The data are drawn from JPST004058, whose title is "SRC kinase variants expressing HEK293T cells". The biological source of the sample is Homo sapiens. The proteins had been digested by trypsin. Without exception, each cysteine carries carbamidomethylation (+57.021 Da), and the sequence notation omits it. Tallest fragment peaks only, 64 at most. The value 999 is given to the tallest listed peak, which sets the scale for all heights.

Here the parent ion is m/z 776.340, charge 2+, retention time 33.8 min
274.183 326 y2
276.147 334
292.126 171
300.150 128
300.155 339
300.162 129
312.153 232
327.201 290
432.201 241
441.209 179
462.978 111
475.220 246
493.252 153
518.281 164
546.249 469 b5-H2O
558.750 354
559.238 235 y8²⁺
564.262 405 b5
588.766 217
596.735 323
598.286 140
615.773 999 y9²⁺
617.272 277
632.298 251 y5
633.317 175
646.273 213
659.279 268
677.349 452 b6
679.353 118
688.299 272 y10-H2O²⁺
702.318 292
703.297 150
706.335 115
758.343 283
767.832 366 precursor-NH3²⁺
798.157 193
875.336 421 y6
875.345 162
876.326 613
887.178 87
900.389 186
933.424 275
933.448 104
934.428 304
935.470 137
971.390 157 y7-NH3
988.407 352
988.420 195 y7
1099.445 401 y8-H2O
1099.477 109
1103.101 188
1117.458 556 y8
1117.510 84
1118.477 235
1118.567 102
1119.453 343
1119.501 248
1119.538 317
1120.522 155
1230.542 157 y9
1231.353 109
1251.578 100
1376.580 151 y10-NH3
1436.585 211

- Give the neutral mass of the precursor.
  Taking the proton mass 1.00728 off the m/z and then multiplying by 2 gives 1550.665 Da.

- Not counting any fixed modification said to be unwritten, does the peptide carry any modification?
  Yes, the peptide bears phosphorylation on Y7.

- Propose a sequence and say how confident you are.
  {"ASYLEIY[+79.9663]NEDVR": "very strong, 99%"}
Likely interfering peptide: LGEMWNNLNDSEK [z=2] - b3 300.16, b5 617.27, y8 933.42, y9 1119.50